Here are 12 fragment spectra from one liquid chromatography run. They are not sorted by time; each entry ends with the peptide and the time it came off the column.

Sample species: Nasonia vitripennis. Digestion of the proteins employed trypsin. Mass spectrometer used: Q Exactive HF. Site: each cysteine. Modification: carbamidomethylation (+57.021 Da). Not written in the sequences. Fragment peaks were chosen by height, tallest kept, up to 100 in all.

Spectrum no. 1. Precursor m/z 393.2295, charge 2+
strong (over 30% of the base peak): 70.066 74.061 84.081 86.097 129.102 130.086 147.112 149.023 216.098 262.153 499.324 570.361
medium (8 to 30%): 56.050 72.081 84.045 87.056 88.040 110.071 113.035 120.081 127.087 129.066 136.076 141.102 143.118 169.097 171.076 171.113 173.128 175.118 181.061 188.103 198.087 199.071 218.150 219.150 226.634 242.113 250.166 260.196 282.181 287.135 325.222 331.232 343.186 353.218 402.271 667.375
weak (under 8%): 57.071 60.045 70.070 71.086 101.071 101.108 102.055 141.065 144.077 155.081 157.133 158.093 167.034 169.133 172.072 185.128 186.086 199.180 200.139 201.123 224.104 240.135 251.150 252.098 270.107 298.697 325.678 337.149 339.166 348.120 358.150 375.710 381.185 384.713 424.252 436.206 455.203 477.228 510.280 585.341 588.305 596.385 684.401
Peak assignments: y(1) +K at 147.11 | y(2) +A at 218.15 | y(3) +L at 331.23 | y(4) +A at 402.27 | y(5) +P at 499.32 | y(5)++ at 250.17 | y(6) +A at 570.36 | y(7) +N at 684.40 | b(2) +TN at 216.10 | b(3) +A at 287.14 | y(1)-H2O at 129.10 | y(1)-NH3 at 130.09 | y(2)-H2O at 200.14 | y(2)-NH3 at 201.12 | y(7)-NH3 at 667.38 | b(2)-H2O at 198.09 | b(2)-NH3 at 199.07 | b(3)-NH3 at 270.11 | a(1) at 74.06 | a(2) at 188.10 | parent-NH3++ at 384.71 | int AP-CO at 141.10 | int AL-CO at 157.13 | int NA-CO at 158.09 | int AP at 169.10 | int AL at 185.13 | int NA at 186.09 | int APA at 240.14 | int PAL at 282.18 | int APAL at 353.22 | Imm-P at 70.07 | Imm-K-NH3 at 84.08 | Imm-L/I at 86.10 | Imm-N at 87.06 | Imm-K at 101.11
Hits:
  TNAPALAK (confidence 0.99)
Eluted at 17.2 min

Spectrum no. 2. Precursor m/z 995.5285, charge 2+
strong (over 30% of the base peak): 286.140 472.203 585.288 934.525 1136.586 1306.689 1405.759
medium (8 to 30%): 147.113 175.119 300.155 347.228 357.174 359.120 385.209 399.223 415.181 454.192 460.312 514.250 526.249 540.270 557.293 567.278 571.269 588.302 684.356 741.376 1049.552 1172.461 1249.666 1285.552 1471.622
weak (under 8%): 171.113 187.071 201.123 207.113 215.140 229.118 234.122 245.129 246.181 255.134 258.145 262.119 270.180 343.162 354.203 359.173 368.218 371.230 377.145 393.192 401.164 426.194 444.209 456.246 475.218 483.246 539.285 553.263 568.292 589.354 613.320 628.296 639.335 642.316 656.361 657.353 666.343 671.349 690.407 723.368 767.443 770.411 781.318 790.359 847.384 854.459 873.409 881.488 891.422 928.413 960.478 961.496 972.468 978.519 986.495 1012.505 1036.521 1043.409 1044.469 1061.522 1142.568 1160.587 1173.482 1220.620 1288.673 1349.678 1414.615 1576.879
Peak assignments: y(1) +K at 147.11 | y(2) +V at 246.18 | y(3) +T at 347.23 | y(4) +I at 460.31 | y(5) +E at 589.35 | y(6) +T at 690.41 | y(8) +PF at 934.53 | y(9) +D at 1049.55 | y(10) +S at 1136.59 | y(11) +I at 1249.67 | y(12) +G at 1306.69 | y(13) +V at 1405.76 | b(2) +AD at 187.07 | b(3) +I at 300.16 | b(4) +D at 415.18 | b(5) +G at 472.20 | b(6) +L at 585.29 | b(7) +V at 684.36 | b(8) +G at 741.38 | b(9) +I at 854.46 | y(12)-H2O at 1288.67 | b(5)-H2O at 454.19 | b(6)-H2O at 567.28 | b(7)-H2O at 666.34 | b(8)-H2O at 723.37 | a(5) at 444.21 | a(6) at 557.29 | a(7) at 656.36 | int GL at 171.11 | int IS at 201.12 | int IT at 215.14 | int DI at 229.12 | int PF at 245.13 | int GIS at 258.15 | int GLV at 270.18 | int IDG at 286.14 | int DGLV at 385.21 | int IDGL at 399.22 | int DIDG at 401.16 | int PFTE at 475.22 | int PFTEI at 588.30
Hits:
  ADIDGLVGISDPFTEITVK (confidence 0.90)
Eluted at 86.0 min

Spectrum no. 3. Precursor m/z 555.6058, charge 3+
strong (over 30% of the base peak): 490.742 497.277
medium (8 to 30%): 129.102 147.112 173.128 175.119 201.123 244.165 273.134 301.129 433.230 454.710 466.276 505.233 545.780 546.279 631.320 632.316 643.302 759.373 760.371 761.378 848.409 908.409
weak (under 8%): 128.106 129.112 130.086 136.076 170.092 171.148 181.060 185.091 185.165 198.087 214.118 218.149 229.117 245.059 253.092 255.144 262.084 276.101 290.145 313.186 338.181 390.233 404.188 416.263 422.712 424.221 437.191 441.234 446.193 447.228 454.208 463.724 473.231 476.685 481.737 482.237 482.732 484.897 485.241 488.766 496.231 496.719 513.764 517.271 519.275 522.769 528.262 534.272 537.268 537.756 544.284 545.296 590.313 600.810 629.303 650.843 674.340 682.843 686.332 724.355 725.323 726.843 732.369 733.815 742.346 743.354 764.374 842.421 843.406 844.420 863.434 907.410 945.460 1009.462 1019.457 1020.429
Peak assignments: y(1) +K at 147.11 | y(2) +A at 218.15 | y(4) +TA at 390.23 | y(5) +E at 519.28 | y(6) +A at 590.31 | y(14)++ at 682.84 | y(15)++ +Y at 764.37 | b(2) +HY at 301.13 | b(6) at 629.30 | y(1)-H2O at 129.10 | y(1)-NH3 at 130.09 | y(2)-NH3 at 201.12 | y(9)-NH3++ at 481.74 | y(14)-CH4SO++ at 650.84 | a(2) at 273.13 | parent-CH4SO+++ at 534.27 | Imm-Y at 136.08 | y(9)-NH3++ isotope at 482.24
Hits:
  HYGGLTGM(ox)NKAETAAK (confidence 0.99)
Likely co-fragmented peptide: NM(ox)SSEELQR/2 at m/z 555.25, with y(1) at 175.12 | b(2) at 262.08 | y(3) at 416.26 | y(5) at 674.34 | y(6) at 761.38 | y(7) at 848.41
Eluted at 14.5 min

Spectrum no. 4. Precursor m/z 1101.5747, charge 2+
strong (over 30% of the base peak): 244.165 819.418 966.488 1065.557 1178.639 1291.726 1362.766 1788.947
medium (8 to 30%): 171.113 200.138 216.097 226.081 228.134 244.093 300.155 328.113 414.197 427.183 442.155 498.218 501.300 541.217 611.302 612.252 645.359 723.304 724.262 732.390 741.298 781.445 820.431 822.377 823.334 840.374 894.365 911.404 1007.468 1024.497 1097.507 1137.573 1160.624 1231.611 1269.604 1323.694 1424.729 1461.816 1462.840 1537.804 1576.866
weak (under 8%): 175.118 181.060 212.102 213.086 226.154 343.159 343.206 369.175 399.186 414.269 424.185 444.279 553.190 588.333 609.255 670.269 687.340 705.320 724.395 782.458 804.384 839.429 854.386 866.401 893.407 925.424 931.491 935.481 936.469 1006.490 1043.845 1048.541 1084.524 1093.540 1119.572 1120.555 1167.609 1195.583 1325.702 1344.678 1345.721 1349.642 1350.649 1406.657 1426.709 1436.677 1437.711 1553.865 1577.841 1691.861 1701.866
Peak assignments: y(2) +PK at 244.17 | y(4) +GL at 414.27 | y(5) +S at 501.30 | y(6) +S at 588.33 | y(7) +G at 645.36 | y(8) +S at 732.39 | y(9) +S at 819.42 | y(10) +F at 966.49 | y(11) +V at 1065.56 | y(12) +I at 1178.64 | y(13) +L at 1291.73 | y(14) +A at 1362.77 | y(15) +V at 1461.82 | y(16) +D at 1576.87 | y(17) +D at 1691.86 | y(18) +P at 1788.95 | b(2) +AV at 171.11 | b(3) +E at 300.16 | b(4) +N at 414.20 | b(7) +PDD at 741.30 | b(8) +V at 840.37 | b(9) +A at 911.40 | b(10) +L at 1024.50 | b(11) +I at 1137.57 | y(2)-H2O at 226.15 | y(11)-NH3 at 1048.54 | y(12)-H2O at 1160.62 | y(14)-NH3 at 1345.72 | b(6)-NH3 at 609.26 | b(7)-H2O at 723.30 | b(8)-H2O at 822.38 | b(8)-NH3 at 823.33 | b(9)-H2O at 893.41 | b(10)-H2O at 1006.49 | b(10)-NH3 at 1007.47 | b(11)-H2O at 1119.57 | b(11)-NH3 at 1120.56 | int NP at 212.10 | int PD at 213.09 | int EN-CO at 216.10 | int EN-H2O at 226.08 | int EN at 244.09 | int PDD at 328.11 | int VEN at 343.16 | int PDDV at 427.18 | int NPDD at 442.16 | int PDDVA at 498.22 | int PDDVAL at 611.30
Hits:
  AVENPDDVALIVFSSGSSGLPK (confidence 0.90)
Eluted at 84.3 min

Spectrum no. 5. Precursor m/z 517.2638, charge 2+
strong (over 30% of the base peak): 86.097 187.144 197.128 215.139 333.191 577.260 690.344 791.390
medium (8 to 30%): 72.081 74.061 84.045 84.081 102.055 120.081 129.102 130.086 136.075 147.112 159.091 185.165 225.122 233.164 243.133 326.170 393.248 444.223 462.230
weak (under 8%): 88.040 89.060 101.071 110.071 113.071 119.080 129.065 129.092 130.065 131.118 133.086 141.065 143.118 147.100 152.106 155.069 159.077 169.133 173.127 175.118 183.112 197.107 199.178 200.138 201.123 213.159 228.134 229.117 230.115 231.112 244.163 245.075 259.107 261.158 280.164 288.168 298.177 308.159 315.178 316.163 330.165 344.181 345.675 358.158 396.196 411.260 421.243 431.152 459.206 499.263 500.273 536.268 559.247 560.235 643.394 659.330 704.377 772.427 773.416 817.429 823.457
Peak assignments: y(1) +K at 147.11 | y(2) +W at 333.19 | y(3) +E at 462.23 | y(4) +D at 577.26 | y(5) +L at 690.34 | y(5)++ at 345.68 | y(6) +T at 791.39 | y(6)++ at 396.20 | b(2) +EL at 243.13 | b(3) +T at 344.18 | y(1)-H2O at 129.10 | y(1)-NH3 at 130.09 | y(2)-H2O at 315.18 | y(2)-NH3 at 316.16 | y(3)-H2O at 444.22 | y(4)-H2O at 559.25 | y(4)-NH3 at 560.24 | b(2)-H2O at 225.12 | b(3)-H2O at 326.17 | a(1) at 102.06 | a(2) at 215.14 | int LD-CO at 201.12 | int LD at 229.12 | int DE at 245.08 | int TLD at 330.17 | int LDE at 358.16 | int DEW at 431.15 | int TLDE at 459.21 | Imm-T at 74.06 | Imm-E-H2O at 84.05 | Imm-K-NH3 at 84.08 | Imm-L/I at 86.10 | Imm-D at 88.04 | Imm-W at 159.09
Hits:
  ELTLDEWK (confidence 0.99)
Eluted at 61.8 min

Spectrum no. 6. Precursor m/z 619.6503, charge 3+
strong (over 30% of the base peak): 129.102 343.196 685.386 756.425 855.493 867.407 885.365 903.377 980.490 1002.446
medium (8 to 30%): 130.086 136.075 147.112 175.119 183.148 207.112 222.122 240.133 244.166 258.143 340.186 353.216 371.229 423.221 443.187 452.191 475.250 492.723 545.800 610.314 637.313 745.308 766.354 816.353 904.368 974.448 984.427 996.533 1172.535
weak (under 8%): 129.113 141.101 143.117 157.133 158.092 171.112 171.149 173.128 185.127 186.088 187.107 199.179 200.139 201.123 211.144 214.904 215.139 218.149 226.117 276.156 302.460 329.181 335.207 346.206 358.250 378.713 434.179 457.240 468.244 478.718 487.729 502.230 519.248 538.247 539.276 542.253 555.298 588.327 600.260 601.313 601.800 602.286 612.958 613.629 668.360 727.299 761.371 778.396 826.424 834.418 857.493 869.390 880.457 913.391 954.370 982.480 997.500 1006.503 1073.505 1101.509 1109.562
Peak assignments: y(1) +K at 147.11 | y(2) +A at 218.15 | y(3) +Q at 346.21 | y(4) +E at 475.25 | y(5) +I at 588.33 | y(6) +P at 685.39 | y(6)++ at 343.20 | y(7) +A at 756.43 | y(7)++ at 378.71 | y(8) +V at 855.49 | b(6) at 745.31 | b(7) +A at 816.35 | b(8) +S at 903.38 | b(8)++ at 452.19 | b(9) +V at 1002.45 | b(10) +V at 1101.51 | b(11) +A at 1172.54 | y(1)-H2O at 129.10 | y(1)-NH3 at 130.09 | y(2)-H2O at 200.14 | y(2)-NH3 at 201.12 | y(3)-NH3 at 329.18 | y(4)-H2O at 457.24 | y(6)-NH3 at 668.36 | b(6)-H2O at 727.30 | b(8)-H2O at 885.37 | b(8)-H2O++ at 443.19 | b(9)-H2O at 984.43 | b(9)-H2O++ at 492.72 | b(10)-H2O++ at 542.25 | a(9) at 974.45 | int VA-CO at 143.12 | int VA at 171.11 | int PI-CO at 183.15 | int SV at 187.11 | int PI at 211.14 | int ASV-H2O at 240.13 | int ASV at 258.14 | int PIE at 340.19 | int PIEQ at 468.24 | Imm-R at 129.11
Hits:
  EQRSEDASVVAPIEQAK (confidence 0.99)
Eluted at 36.7 min

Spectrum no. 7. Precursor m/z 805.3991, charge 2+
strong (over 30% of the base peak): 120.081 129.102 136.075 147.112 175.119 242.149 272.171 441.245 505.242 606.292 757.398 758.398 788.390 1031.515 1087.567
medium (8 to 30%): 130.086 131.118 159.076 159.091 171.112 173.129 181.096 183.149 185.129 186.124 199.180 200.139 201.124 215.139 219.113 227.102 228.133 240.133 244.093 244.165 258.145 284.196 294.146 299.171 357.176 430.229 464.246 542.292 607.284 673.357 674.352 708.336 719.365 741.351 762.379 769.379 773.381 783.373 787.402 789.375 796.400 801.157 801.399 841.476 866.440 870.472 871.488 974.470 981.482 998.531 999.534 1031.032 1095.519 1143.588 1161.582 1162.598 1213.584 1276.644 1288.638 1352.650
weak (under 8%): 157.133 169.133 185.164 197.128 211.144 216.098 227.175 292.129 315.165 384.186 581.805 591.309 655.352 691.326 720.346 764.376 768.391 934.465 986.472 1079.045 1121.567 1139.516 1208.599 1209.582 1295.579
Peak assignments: y(1) +K at 147.11 | y(2) +M(ox) at 294.15 | y(4) +PN at 505.24 | y(5) +T at 606.29 | y(6) +L at 719.37 | y(7) +F at 866.44 | y(8) +D at 981.48 | y(9) +N at 1095.52 | y(10) +L at 1208.60 | y(12) +GS at 1352.65 | b(2) +TG at 159.08 | b(3) +V at 258.15 | b(4) +G at 315.17 | y(1)-H2O at 129.10 | y(1)-NH3 at 130.09 | y(4)-CH4SO at 441.25 | y(5)-CH4SO at 542.29 | y(9)-CH4SO at 1031.52 | b(3)-H2O at 240.13 | b(5)-H2O at 384.19 | parent-H2O++ at 796.40 | Imm-F at 120.08
Hits:
  TGVGSLNDFLTPNM(ox)K (confidence 0.99)
Eluted at 69.2 min

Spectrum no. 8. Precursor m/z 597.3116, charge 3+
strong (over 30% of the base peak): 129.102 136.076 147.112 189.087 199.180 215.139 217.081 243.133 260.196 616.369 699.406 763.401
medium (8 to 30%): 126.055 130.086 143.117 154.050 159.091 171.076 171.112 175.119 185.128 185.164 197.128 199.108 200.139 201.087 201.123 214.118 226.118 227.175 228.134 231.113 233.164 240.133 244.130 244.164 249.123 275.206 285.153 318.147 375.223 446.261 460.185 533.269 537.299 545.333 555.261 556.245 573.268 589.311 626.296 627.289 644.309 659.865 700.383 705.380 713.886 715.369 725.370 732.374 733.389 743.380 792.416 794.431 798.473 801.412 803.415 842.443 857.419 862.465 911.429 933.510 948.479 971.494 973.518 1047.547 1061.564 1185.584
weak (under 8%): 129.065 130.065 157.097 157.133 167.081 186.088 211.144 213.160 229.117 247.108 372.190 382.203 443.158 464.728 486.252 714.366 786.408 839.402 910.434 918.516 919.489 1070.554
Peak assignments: y(1) +K at 147.11 | y(2) +L at 260.20 | y(3) +D at 375.22 | y(4) +A at 446.26 | y(5) +V at 545.33 | y(6) +A at 616.37 | y(7) +M(ox) at 763.40 | y(7)++ at 382.20 | y(8) +V at 862.47 | y(9) +A at 933.51 | y(10) +N at 1047.55 | b(4) at 460.19 | b(5) +I at 573.27 | b(6) +A at 644.31 | b(7) +V at 743.38 | b(8) +N at 857.42 | y(1)-H2O at 129.10 | y(1)-NH3 at 130.09 | y(7)-CH4SO at 699.41 | y(8)-CH4SO at 798.47 | b(4)-NH3 at 443.16 | b(5)-H2O at 555.26 | b(5)-NH3 at 556.25 | b(6)-H2O at 626.30 | b(6)-NH3 at 627.29 | b(7)-H2O at 725.37 | b(8)-H2O at 839.40 | b(9)-H2O at 910.43 | b(9)-NH3 at 911.43 | int AVN at 285.15 | int AVM(ox) at 318.15
Hits:
  QMAEIAVNAVM(ox)AVADLK (confidence 0.99)
Eluted at 83.8 min

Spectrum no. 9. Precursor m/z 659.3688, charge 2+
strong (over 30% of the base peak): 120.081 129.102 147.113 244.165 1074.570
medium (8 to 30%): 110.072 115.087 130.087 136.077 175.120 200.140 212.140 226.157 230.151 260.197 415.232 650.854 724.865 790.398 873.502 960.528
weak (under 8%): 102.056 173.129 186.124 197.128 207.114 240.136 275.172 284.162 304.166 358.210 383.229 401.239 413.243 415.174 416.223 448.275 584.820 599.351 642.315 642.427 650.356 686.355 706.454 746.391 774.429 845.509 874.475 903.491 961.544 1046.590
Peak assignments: y(1) +K at 147.11 | y(2) +P at 244.17 | y(3) +N at 358.21 | b(6) at 774.43 | b(7) +V at 873.50 | b(8) +S at 960.53 | b(9) +N at 1074.57 | y(1)-H2O at 129.10 | y(1)-NH3 at 130.09 | y(2)-H2O at 226.16 | parent-H2O++ at 650.36 | parent-NH3++ at 650.85 | Imm-Y at 136.08
Hits:
  RLIYNNVSNPK (confidence 0.99)
Eluted at 24.5 min

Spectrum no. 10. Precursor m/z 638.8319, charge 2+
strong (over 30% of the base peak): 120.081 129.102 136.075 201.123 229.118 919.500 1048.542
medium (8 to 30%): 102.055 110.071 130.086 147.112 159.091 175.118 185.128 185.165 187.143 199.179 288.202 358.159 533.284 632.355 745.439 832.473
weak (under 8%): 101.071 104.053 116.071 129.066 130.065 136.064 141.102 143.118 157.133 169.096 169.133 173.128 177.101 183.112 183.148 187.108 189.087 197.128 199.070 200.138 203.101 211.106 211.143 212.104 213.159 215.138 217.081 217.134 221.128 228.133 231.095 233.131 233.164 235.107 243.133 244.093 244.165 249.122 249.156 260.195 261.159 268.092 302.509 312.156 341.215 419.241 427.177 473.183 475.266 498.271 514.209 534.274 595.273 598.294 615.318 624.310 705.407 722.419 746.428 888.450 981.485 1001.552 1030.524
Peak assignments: y(1) +R at 175.12 | y(2) +L at 288.20 | y(3) +M at 419.24 | y(4) +N at 533.28 | y(5) +V at 632.36 | y(6) +L at 745.44 | y(7) +S at 832.47 | y(8) +S at 919.50 | y(9) +E at 1048.54 | b(2) +DI at 229.12 | b(3) +E at 358.16 | y(9)-H2O at 1030.52 | b(2)-H2O at 211.11 | b(4)-H2O at 427.18 | b(5)-H2O at 514.21 | a(2) at 201.12 | int LV-CO at 185.17 | int ES-CO at 189.09 | int ES-H2O at 199.07 | int LV at 213.16 | int IE-CO at 215.14 | int ES at 217.08 | int IE at 243.13 | Imm-E at 102.06 | Imm-M at 104.05
Hits:
  DIESSLVNMLR (confidence 0.99)
Eluted at 85.9 min

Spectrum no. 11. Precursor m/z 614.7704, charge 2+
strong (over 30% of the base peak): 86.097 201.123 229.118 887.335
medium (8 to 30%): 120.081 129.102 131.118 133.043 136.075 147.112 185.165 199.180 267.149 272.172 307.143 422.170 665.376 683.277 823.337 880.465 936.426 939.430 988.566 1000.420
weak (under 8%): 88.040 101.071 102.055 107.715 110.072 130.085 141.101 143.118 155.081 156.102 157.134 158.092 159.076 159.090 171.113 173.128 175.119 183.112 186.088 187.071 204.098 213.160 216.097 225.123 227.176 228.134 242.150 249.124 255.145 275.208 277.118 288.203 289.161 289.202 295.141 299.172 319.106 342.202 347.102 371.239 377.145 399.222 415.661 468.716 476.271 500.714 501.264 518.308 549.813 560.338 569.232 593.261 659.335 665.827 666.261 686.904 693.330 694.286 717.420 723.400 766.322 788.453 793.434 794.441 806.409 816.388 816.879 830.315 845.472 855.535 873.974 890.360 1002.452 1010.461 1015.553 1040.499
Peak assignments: y(1) +K at 147.11 | y(2) +C at 307.14 | y(3) +D at 422.17 | y(4) +F at 569.23 | y(5) +N at 683.28 | y(6) +M(ox) at 830.32 | y(6)++ at 415.66 | y(7) +G at 887.34 | y(8) +L at 1000.42 | y(8)++ at 500.71 | b(2) +DI at 229.12 | b(3) +L at 342.20 | b(4) +G at 399.22 | y(1)-H2O at 129.10 | y(1)-NH3 at 130.09 | y(6)-CH4SO at 766.32 | y(7)-CH4SO at 823.34 | y(8)-CH4SO at 936.43 | y(8)-CH4SO++ at 468.72 | a(1) at 88.04 | a(2) at 201.12 | int LG-CO at 143.12 | int LG at 171.11 | int IL-CO at 199.18 | int IL at 227.18 | int GM(ox)N at 319.11 | int NFD at 377.15 | Imm-L/I at 86.10 | Imm-F at 120.08 | Imm-C(cam) at 133.04
Hits:
  DILGM(ox)NFDCK (confidence 0.99)
Likely co-fragmented peptide: DACSQFFVPR/2 at m/z 613.78, with y(1) at 175.12 | b(2) at 187.07 | y(2) at 272.17 | b(3) at 347.10 | y(3) at 371.24 | y(4) at 518.31 | y(5) at 665.38 | y(6) at 793.43 | y(7) at 880.47 | y(8) at 1040.50
Eluted at 60.9 min

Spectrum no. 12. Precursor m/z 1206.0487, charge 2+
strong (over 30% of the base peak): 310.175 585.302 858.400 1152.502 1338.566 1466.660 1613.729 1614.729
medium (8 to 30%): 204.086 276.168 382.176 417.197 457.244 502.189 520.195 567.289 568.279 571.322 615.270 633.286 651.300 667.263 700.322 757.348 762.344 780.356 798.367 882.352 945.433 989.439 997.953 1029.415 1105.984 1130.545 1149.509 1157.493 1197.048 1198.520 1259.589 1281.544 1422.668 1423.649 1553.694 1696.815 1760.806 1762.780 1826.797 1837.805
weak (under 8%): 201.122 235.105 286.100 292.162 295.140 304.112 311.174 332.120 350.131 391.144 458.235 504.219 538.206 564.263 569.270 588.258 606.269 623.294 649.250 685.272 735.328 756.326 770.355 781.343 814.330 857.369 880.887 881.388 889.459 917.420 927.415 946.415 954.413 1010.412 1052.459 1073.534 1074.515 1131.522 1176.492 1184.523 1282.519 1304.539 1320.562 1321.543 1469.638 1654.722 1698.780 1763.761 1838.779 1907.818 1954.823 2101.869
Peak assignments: y(2) +YK at 310.18 | y(3) +F at 457.24 | y(4) +Q at 585.30 | y(5) +D at 700.32 | y(6) +G at 757.35 | y(7) +T at 858.40 | y(8) +M at 989.44 | y(9) +Y at 1152.50 | y(10) +E at 1281.54 | y(11) +G at 1338.57 | y(12) +K at 1466.66 | y(13) +F at 1613.73 | y(14) +F at 1760.81 | y(16)++ +SF at 997.95 | y(18)++ +TD at 1105.98 | y(19)++ +S at 1149.51 | b(2) +LS at 201.12 | b(4) +TD at 417.20 | b(6) +SF at 651.30 | b(7) +F at 798.37 | b(8) +F at 945.43 | b(9) +K at 1073.53 | b(10) +G at 1130.55 | b(11) +E at 1259.59 | b(12) +Y at 1422.67 | b(13) +M at 1553.69 | b(14) +T at 1654.72 | b(16) +GD at 1826.80 | b(17) +Q at 1954.82 | y(4)-H2O at 567.29 | y(4)-NH3 at 568.28 | y(11)-H2O at 1320.56 | y(11)-NH3 at 1321.54 | b(6)-H2O at 633.29 | b(7)-H2O at 780.36 | b(8)-H2O at 927.42 | parent-H2O++ at 1197.05 | int SF at 235.11 | int STD at 304.11 | int SFF at 382.18 | int STDS at 391.14 | y(13) isotope at 1614.73
Hits:
  LSTDSFFFKGEYMTGDQFYK (confidence 0.99)
Eluted at 79.7 min